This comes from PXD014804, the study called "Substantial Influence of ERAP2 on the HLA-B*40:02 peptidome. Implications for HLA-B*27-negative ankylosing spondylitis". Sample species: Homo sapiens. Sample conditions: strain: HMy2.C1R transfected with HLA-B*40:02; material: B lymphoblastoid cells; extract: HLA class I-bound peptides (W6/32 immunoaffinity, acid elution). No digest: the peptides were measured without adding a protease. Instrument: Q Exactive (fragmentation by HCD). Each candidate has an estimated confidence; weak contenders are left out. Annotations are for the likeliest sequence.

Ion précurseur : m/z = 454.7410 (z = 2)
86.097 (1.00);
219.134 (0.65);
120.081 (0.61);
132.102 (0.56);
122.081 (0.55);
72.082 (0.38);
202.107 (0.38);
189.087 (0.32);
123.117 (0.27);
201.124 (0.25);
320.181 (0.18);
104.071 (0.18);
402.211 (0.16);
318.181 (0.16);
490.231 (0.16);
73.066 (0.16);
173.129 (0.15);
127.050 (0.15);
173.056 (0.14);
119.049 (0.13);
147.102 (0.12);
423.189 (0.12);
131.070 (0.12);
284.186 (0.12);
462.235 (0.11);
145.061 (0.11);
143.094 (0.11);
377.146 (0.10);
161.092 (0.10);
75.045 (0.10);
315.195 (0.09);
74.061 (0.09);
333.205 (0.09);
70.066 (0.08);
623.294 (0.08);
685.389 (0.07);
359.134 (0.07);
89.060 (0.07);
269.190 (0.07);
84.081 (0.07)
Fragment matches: 132.102 -> y1 | 219.134 -> y2 | 320.181 -> y3 | 173.056 -> b2 | 377.146 -> b4 | 490.231 -> b5 | 201.124 -> y2-H2O | 359.134 -> b4-H2O | 145.061 -> a2 | 462.235 -> a5 | 161.092 -> internal TS-CO | 189.087 -> internal TS | 318.181 -> internal FGL | 72.082 -> Imm-V | 74.061 -> Imm-T | 86.097 -> Imm-L/I | 120.081 -> Imm-F
Candidate peptides:
1) GDFGLVTSL (prob. 0.99)
Elemental formula: C41H65N9O14
Matched intensity: 59%
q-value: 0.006
Protein: Interferon-induced, double-stranded RNA-activated protein kinase (EIF2AK2, P19525)
Position in protein: 431-439
Taxon: Homo sapiens
Observed mass: 907.467 Da
Residues the ladder does not order: G1-D2, F3-G4